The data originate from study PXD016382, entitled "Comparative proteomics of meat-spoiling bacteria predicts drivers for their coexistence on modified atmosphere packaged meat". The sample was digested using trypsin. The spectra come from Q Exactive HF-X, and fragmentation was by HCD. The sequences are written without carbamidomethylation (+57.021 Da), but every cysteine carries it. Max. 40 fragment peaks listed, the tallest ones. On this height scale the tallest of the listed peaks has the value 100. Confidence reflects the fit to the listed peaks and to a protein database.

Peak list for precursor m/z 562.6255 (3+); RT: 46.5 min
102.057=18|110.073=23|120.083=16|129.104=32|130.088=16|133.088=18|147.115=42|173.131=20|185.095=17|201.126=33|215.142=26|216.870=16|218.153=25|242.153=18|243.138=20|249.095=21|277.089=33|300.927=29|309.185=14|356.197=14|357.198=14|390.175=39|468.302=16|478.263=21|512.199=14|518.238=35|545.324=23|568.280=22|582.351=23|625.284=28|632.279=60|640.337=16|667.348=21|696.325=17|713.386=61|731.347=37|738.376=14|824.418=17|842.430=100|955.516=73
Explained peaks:
y1 +K	147.12
y2 +A	218.15
y4 +HI	468.30
y6 +MN	713.39
y6++	357.20
y7 +E	842.43
y8 +L	955.52
y8++	478.26
b2 +M[Oxidation]E	277.09
b3 +L	390.18
b4 +Q	518.24
b5 +N	632.28
b6 +V	731.35
y1-H2O	129.10
y1-NH3	130.09
y2-NH3	201.13
y7-H2O	824.42
y11-NH3++	640.34
b5-CH4SO	568.28
b6-CH4SO	667.35
a2	249.10
internal EL-CO	215.14
internal LQ	242.15
internal EL	243.14
internal LQN	356.20
internal EMNH	512.20
E immonium	102.06
H immonium	110.07
Suggested sequence: M[Oxidation]ELQNVLEMNHIAK (prob. 0.99)
Molecular formula: C71H120N20O23S2
Calculated monoisotopic mass: 1684.8277 Da
Mass error: +16.0 ppm
Explained intensity: 79%
Cleavages seen: 10 of 13
Neutral mass: 1684.855 Da
Residues whose order the peaks leave open: M1-E2, M9-N10, H11-I12